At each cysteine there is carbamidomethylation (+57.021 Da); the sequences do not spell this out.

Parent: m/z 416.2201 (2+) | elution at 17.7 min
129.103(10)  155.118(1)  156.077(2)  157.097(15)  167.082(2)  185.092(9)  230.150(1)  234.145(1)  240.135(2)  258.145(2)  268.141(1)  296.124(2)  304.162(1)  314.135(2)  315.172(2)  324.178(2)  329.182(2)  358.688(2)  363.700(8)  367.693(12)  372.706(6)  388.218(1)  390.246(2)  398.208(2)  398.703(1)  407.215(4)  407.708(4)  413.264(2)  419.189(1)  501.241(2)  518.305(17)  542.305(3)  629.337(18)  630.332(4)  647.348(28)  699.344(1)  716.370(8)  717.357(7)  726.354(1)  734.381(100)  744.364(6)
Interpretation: PSEQRKS
Est. probability: 0.99
Mods: none
Molecular formula: C33H58N12O13
Calculated monoisotopic mass: 830.4246 Da
Matched intensity: 84%
Cleavages seen: 6 of 6
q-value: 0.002
Protein: Large ribosomal subunit protein eL6 (LOC113503104, A0A7E5WJ27)
Location: 223-229
Taxon: Trichoplusia ni
Measured neutral mass: 830.426 Da
Specificity: one end was not made by the enzyme
Order not fixed by the main ion series: none
Matched peaks: 157.097 a2, 167.082 b2-H2O, 185.092 b2, 234.145 y2, 296.124 b3-H2O, 314.135 b3, 315.172 y5-H2O++, 324.178 y5++, 358.688 y6-H2O++, 363.700 b6++, 367.693 y6++, 390.246 y3, 407.215 precursor-H2O++, 407.708 precursor-NH3++, 413.264 internal-QRK, 501.241 internal-SEQR, 518.305 y4, 542.305 internal-EQRK, 629.337 y5-H2O, 647.348 y5, 716.370 y6-H2O, 717.357 y6-NH3, 734.381 y6

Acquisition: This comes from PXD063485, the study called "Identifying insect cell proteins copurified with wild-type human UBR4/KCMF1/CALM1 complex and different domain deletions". Species sampled: Trichoplusia ni. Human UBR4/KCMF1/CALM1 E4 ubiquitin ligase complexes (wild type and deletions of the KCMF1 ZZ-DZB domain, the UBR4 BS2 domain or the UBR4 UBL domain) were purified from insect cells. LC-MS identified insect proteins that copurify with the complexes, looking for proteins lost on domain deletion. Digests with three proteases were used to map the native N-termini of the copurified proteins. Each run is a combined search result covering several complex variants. Proteins were cut into peptides with Asp-N. Instrument: Orbitrap Exploris 480, HCD.